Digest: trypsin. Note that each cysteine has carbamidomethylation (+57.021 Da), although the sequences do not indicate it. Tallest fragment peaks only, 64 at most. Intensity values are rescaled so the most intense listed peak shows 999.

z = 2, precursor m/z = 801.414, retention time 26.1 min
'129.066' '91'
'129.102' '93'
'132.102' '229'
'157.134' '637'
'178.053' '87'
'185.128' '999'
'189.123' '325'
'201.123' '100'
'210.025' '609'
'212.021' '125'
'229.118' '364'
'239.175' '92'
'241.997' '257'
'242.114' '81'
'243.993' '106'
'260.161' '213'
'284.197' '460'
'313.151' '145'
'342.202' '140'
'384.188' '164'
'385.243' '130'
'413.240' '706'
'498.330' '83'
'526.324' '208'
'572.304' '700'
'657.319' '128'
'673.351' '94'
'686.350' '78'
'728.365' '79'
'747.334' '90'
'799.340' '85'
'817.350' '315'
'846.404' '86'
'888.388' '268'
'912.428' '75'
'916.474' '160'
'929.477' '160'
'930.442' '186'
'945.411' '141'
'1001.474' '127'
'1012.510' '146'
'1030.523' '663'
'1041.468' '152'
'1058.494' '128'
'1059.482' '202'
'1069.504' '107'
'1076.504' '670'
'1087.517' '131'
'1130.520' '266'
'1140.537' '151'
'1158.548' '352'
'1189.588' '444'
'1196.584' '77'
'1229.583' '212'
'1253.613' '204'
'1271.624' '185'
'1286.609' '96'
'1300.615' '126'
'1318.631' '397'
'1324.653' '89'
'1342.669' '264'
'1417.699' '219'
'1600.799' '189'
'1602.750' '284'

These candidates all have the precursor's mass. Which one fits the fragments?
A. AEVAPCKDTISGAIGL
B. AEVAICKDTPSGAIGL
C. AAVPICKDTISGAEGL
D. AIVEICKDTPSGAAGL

Answer D: AIVEICKDTPSGAAGL. b and y ions matched to peaks: 4 for A, 4 for B, 2 for C and 19 for D.

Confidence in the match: 0.99
Matched peaks: 129.066 = internal-GA | 132.102 = y1 | 157.134 = a2 | 185.128 = b2 | 189.123 = y2 | 201.123 = internal-VE-CO | 229.118 = internal-VE | 242.114 = internal-PSG | 260.161 = y3 | 284.197 = b3 | 313.151 = internal-PSGA | 342.202 = internal-IVE | 384.188 = internal-PSGAA | 385.243 = a4 | 413.240 = b4 | 498.330 = a5 | 526.324 = b5 | 572.304 = y7 | 673.351 = y8 | 686.350 = b6 | 916.474 = y10 | 929.477 = b8 | 1012.510 = b9-H2O | 1030.523 = b9 | 1058.494 = y11-H2O | 1059.482 = y11-NH3 | 1076.504 = y11 | 1189.588 = y12 | 1253.613 = b12-H2O | 1271.624 = b12 | 1300.615 = y13-H2O | 1318.631 = y13 | 1324.653 = b13-H2O | 1342.669 = b13 | 1417.699 = y14